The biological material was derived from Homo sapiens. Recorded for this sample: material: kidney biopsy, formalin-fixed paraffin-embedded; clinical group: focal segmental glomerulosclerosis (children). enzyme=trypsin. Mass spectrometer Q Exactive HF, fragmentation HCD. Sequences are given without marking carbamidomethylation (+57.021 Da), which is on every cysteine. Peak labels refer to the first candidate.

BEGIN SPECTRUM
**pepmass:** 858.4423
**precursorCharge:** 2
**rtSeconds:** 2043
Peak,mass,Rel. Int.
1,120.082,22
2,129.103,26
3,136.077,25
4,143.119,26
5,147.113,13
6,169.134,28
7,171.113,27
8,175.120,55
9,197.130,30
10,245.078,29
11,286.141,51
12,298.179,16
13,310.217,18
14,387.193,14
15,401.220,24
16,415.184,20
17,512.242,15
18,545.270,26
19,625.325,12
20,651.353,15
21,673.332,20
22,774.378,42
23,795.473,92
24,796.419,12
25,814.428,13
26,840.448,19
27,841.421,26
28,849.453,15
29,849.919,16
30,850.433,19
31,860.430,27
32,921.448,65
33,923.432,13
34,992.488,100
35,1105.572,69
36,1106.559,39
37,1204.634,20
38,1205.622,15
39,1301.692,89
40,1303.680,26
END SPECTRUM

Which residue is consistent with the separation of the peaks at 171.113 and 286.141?
The observed gap, 115.028, agrees with the residue mass of asparagine (N) with deamidation, 115.027.

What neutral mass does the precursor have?
The value is 1714.870 Da, the product of (m/z − 1.00728) and 2.

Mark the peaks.
175.120 = y1 +R; 401.220 = y3 +PE; 545.270 = y5 +GS; 673.332 = y6 +Q; 774.378 = y7 +T; 921.448 = y8 +F; 992.488 = y9 +A; 1105.572 = y10 +L; 1204.634 = y11 +V; 1301.692 = y12 +P; 651.353 = y12++; 171.113 = b2 +VA; 286.141 = b3 +N[Deamidated]; 415.184 = b4 +E; 512.242 = b5 +P; 143.119 = a2; 387.193 = a4; 849.919 = prec-NH3++; 169.134 = int PV-CO; 197.130 = int PV; 245.078 = int N[Deamidated]E; 310.217 = int PVL; 120.082 = immonium F

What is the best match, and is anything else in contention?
{"VAN[Deamidated]EPVLAFTQGSPER": "99%"}

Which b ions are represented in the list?
b2, b3, b4 and b5.

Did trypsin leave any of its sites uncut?
It has none.

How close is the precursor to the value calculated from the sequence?
Calculated m/z: 858.4336; error: +10.2 ppm.